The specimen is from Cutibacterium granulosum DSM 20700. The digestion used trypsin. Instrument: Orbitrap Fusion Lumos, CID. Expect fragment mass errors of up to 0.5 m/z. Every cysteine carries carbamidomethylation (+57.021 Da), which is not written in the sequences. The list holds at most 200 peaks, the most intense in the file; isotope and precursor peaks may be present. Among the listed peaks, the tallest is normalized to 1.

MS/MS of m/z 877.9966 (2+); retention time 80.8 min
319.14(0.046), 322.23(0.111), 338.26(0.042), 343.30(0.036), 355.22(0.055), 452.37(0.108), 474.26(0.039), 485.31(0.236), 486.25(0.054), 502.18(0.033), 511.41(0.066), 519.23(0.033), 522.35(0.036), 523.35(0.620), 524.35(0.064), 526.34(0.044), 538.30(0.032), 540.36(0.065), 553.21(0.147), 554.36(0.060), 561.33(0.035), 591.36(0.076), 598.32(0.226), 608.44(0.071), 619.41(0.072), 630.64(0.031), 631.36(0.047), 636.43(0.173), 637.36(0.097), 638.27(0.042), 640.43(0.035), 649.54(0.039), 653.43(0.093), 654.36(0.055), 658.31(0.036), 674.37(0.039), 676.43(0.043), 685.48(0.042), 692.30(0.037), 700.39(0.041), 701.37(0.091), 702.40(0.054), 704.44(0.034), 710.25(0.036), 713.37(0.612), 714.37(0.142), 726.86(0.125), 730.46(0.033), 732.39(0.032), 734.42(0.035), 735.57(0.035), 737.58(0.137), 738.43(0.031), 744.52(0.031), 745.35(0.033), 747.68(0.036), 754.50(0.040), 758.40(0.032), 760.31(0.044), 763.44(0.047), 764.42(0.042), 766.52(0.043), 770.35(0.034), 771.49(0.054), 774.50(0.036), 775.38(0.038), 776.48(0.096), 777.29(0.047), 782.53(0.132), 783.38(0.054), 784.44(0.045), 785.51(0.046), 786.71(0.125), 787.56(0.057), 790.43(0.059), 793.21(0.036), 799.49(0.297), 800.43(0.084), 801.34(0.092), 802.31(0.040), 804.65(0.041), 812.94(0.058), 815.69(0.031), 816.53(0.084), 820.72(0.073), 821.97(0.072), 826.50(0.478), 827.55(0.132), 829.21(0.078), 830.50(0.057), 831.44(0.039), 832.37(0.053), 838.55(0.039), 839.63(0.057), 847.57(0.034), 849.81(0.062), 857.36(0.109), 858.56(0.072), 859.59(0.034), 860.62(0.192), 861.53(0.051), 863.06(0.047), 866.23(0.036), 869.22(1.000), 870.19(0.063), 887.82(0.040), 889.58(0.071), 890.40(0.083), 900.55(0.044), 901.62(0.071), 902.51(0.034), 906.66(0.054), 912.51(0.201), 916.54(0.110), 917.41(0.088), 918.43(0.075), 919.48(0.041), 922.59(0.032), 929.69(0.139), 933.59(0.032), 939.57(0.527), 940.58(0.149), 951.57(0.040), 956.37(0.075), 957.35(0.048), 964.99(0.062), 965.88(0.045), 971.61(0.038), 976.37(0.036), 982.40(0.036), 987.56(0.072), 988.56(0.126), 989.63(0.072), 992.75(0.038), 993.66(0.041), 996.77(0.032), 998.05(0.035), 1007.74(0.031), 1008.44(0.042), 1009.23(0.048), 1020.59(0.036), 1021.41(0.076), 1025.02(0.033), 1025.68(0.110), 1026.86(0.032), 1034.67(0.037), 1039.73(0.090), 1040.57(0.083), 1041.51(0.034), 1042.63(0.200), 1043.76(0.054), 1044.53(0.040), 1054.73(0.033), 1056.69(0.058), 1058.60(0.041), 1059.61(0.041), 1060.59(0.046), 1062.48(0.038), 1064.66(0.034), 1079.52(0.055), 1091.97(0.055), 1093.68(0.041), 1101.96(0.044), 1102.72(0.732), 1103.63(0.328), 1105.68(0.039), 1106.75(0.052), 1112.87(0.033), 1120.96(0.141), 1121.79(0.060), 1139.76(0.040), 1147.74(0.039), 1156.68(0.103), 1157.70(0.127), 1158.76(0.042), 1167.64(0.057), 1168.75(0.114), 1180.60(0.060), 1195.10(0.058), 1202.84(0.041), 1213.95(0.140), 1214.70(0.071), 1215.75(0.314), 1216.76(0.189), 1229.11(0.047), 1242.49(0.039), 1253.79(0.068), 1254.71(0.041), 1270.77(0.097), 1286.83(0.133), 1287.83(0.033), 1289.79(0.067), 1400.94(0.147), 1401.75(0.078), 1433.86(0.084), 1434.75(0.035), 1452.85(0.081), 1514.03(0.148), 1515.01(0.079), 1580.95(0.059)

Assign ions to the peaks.
322.23 -> y2+ | 485.31 -> y3+ | 598.32 -> y4+ | 713.37 -> y5+ | 826.50 -> y6+ | 939.57 -> y7+ | 1102.72 -> y8+ | 1215.75 -> y9+ | 1286.83 -> y10+ | 1400.94 -> y11+ | 1514.03 -> y12+ | 355.22 -> b3+ | 540.36 -> b5+ | 653.43 -> b6+ | 816.53 -> b7+ | 929.69 -> b8+ | 1042.63 -> b9+ | 1157.70 -> b10+ | 1270.77 -> b11+ | 1433.86 -> b12+ | 1580.95 -> b13+ | 338.26 -> b3-NH3+ | 452.37 -> b4-NH3+ | 522.35 -> b5-H2O+ | 523.35 -> b5-NH3+ | 636.43 -> b6-NH3+ | 799.49 -> b7-NH3+ | 912.51 -> b8-NH3+ | 1025.68 -> b9-NH3+ | 1253.79 -> b11-NH3+ | 869.22 -> precursor-H2O++ | 486.25 -> y3+ M+1 | 524.35 -> b5-NH3+ M+1 | 714.37 -> y5+ M+1 | 800.43 -> b7-NH3+ M+1 | 827.55 -> y6+ M+1 | 940.58 -> y7+ M+1 | 1026.86 -> b9-NH3+ M+1 | 1043.76 -> b9+ M+1 | 1103.63 -> y8+ M+1 | 1158.76 -> b10+ M+1 | 1216.76 -> y9+ M+1 | 1254.71 -> b11-NH3+ M+1 | 1287.83 -> y10+ M+1 | 1401.75 -> y11+ M+1 | 1434.75 -> b12+ M+1 | 1515.01 -> y12+ M+1

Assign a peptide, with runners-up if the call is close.
1) QLLNALYILDLYFR - 0.99

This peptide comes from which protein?
Alpha-1,4 glucan phosphorylase (H641_04758, U1FCT3), residues 527 to 540 (shared; other genes: 1).

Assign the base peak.
At m/z 869.22: precursor-H2O++, corresponding to the whole peptide after loss of water.

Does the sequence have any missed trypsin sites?
The peptide contains none.

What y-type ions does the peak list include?
y2, y3, y4, y5, y6, y7, y8, y9, y10, y11 and y12.